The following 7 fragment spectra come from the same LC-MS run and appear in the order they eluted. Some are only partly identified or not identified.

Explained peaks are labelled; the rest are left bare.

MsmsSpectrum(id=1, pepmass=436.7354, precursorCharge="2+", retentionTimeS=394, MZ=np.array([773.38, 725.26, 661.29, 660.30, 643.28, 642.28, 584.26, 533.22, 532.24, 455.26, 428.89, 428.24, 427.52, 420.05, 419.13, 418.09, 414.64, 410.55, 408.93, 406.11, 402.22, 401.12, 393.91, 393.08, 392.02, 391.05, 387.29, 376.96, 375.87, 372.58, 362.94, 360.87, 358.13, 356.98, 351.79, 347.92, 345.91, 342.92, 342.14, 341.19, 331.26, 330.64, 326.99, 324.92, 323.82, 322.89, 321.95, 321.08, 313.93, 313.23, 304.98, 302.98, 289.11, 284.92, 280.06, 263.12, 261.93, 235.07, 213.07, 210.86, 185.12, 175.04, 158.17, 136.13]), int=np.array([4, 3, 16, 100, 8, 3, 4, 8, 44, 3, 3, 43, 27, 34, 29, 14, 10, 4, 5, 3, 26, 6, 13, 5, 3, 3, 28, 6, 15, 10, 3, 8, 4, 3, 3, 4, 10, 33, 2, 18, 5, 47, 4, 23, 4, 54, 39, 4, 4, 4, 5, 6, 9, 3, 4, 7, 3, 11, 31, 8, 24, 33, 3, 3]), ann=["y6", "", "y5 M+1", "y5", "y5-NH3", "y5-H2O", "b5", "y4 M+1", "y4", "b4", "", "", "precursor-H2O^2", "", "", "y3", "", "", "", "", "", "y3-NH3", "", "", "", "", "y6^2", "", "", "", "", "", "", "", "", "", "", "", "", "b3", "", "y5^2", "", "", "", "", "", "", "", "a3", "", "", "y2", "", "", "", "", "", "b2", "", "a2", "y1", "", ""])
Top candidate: VLQNENR
Confidence in the match: confident
Modified residues: none
Chemical formula: C35H61N13O13
Bonds covered: 6 of 6
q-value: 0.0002

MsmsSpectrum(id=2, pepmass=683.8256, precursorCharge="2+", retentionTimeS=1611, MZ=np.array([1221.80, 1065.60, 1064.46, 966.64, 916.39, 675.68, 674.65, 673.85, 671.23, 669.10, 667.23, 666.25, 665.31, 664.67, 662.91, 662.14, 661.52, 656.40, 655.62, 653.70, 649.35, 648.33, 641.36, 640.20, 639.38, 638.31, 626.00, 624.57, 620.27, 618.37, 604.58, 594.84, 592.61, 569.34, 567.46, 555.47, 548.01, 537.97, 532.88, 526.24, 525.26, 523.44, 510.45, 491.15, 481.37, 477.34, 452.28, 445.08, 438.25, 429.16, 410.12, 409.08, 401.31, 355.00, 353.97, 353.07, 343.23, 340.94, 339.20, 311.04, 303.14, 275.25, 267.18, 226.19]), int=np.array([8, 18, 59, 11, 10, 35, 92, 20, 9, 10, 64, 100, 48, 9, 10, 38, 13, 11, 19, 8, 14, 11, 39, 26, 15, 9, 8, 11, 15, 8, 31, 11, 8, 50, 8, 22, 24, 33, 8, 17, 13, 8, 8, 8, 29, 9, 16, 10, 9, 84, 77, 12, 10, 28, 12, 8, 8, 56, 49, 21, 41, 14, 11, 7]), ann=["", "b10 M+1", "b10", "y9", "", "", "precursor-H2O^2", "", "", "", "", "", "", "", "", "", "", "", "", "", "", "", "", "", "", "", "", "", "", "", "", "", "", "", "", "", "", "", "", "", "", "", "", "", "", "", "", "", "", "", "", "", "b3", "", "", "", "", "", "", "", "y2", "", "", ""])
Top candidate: REDAYGGSLDQR
Confidence in the match: probable
Modified residues: none
Chemical formula: C55H87N19O22
Bonds covered: 2 of 11
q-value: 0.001

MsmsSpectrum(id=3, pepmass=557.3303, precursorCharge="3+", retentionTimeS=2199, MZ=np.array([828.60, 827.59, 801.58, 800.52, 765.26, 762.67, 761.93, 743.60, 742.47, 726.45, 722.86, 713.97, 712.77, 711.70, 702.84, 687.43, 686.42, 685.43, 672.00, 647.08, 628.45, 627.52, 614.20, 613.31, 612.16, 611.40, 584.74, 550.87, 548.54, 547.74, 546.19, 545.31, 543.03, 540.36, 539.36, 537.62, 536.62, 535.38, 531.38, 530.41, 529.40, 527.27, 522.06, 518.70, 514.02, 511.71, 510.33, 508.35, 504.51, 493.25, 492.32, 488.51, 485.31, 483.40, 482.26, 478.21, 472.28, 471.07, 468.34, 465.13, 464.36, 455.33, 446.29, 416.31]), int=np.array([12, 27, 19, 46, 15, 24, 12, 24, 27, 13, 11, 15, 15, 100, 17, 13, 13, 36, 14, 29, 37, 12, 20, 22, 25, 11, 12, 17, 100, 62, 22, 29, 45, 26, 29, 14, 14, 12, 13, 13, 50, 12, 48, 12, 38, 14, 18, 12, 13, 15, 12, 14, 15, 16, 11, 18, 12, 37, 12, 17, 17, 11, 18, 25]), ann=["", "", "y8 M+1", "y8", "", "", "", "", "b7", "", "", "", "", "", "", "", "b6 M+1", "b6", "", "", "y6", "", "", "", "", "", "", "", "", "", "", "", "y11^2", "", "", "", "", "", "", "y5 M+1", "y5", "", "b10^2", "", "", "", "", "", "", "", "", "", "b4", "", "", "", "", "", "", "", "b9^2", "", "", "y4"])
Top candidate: LRQSTVGKGDVLAVAR
Confidence in the match: confident
Modified residues: none
Chemical formula: C71H128N24O22
Bonds covered: 9 of 15
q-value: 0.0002

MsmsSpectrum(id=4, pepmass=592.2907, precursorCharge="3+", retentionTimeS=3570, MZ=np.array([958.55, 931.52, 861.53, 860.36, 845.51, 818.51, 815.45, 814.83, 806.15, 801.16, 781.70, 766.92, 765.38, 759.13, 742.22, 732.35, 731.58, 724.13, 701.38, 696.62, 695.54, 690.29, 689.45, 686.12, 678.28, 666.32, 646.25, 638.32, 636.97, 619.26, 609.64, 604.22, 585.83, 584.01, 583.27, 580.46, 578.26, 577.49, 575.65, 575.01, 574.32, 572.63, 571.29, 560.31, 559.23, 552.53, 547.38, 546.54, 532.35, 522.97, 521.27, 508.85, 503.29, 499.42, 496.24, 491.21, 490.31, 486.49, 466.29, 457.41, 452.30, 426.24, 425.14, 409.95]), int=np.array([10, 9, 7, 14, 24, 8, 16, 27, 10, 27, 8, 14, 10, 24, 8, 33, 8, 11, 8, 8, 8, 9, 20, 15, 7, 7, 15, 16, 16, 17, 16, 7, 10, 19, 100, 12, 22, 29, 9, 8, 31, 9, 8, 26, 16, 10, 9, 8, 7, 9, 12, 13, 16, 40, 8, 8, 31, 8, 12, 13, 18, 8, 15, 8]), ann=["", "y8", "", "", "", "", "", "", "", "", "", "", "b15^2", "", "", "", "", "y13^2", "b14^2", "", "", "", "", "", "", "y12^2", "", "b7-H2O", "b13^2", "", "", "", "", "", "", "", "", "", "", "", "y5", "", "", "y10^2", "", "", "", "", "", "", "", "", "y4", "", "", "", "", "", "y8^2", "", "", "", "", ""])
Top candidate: EAGADLVGMEDLAEQVK
Confidence in the match: confident
Modified residues: none
Chemical formula: C74H123N19O29S
Bonds covered: 8 of 16
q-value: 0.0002

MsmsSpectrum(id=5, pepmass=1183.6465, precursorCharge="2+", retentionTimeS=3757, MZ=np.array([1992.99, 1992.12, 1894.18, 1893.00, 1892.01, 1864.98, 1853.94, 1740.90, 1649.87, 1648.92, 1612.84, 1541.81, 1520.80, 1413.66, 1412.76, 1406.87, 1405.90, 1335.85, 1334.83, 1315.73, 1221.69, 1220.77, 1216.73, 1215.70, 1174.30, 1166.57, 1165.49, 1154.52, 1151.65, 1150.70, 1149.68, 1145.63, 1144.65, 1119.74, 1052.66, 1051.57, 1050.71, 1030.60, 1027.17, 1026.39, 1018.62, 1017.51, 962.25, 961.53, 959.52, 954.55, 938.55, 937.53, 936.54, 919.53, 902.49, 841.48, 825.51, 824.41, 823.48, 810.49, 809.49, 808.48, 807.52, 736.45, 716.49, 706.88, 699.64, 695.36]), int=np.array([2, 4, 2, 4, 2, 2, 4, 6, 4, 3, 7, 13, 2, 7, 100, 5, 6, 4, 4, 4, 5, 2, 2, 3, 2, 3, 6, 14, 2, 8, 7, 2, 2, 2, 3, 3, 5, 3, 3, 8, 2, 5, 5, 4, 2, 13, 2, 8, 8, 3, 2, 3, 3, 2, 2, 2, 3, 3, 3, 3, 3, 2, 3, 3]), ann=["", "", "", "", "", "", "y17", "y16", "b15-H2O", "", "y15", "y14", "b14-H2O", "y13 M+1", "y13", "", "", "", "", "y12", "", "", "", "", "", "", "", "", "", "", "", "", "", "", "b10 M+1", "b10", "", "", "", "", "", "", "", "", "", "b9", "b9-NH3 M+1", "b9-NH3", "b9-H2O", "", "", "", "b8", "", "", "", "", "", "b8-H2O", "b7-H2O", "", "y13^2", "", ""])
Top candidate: INATILQAEPPVQYEVTGIGPR
Confidence in the match: probable
Modified residues: none
Chemical formula: C106H172N28O33
Bonds covered: 6 of 21
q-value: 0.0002

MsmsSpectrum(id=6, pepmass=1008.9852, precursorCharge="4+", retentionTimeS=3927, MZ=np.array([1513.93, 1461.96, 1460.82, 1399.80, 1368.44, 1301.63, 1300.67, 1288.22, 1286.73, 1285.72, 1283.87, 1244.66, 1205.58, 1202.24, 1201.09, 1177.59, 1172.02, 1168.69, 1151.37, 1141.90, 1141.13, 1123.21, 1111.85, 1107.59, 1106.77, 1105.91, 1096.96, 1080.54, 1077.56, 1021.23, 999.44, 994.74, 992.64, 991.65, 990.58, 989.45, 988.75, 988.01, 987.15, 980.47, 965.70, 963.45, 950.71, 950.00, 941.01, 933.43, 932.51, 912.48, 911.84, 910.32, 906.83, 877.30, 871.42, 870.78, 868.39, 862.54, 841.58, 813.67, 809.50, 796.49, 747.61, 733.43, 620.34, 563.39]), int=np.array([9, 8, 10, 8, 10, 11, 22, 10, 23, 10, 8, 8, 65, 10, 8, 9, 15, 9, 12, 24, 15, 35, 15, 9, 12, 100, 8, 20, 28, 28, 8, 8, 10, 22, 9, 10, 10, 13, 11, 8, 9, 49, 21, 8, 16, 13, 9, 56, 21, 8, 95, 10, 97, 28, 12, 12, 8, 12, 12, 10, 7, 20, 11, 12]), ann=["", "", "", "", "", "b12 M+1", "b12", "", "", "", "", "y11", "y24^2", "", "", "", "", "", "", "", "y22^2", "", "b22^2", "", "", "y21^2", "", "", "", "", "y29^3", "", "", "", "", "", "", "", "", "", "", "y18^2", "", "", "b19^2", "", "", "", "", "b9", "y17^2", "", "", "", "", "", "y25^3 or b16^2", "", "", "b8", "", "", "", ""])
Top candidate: ATFNSFGANQFDPNLGAAGLDIAPGNLDHPSGYHNFGTK
Confidence in the match: probable
Modified residues: none
Chemical formula: C180H258N50O57
Bonds covered: 11 of 38
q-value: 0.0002

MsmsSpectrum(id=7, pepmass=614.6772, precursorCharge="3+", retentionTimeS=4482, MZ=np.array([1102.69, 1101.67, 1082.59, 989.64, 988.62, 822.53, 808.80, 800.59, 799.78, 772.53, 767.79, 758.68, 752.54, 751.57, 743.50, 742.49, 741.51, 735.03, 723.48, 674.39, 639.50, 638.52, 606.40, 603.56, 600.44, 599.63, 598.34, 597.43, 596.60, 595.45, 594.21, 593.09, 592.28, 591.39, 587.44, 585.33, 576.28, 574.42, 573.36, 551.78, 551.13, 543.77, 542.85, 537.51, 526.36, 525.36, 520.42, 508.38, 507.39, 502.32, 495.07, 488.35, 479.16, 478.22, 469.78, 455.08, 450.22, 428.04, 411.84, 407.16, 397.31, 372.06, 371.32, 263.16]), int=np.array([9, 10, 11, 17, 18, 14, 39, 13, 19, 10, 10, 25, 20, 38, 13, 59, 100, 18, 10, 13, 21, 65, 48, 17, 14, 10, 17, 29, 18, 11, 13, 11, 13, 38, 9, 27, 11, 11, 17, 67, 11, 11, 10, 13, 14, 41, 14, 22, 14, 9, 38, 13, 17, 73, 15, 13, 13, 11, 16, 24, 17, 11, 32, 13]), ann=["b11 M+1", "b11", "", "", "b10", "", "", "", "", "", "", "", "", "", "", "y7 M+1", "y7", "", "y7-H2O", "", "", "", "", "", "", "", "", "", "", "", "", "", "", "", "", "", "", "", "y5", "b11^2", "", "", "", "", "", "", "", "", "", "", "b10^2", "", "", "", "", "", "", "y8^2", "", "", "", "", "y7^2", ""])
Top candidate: IFNFGAGPALLPAPVMAR
Confidence in the match: possible

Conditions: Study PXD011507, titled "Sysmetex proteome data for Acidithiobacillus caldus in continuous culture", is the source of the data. The specimen is from Acidithiobacillus caldus. Reference proteome of the acidophilic sulfur-oxidising bacterium Acidithiobacillus caldus grown axenically in continuous culture, part of a biomining project studying planktonic and biofilm cells of single and mixed acidophile cultures on chalcopyrite. Acetone-precipitated proteins dissolved in urea/thiourea, reduced with DTT, alkylated with iodoacetamide, digested with LysC then trypsin, desalted on STAGE tips; nano-LC with a 180 min gradient, Orbitrap MS/MS, positive mode, data-dependent acquisition. Sample conditions: strain: DSM 8584; genome: GCF_000175575.2; setting: axenic continuous culture, 38 °C; medium: Mackintosh basal salt medium with 5 mM potassium tetrathionate, pH 2.0. Proteolysis: trypsin. MS2 spectra: CID, acquired on LTQ Orbitrap Elite. The fragment scans are low resolution (about ±0.5 m/z).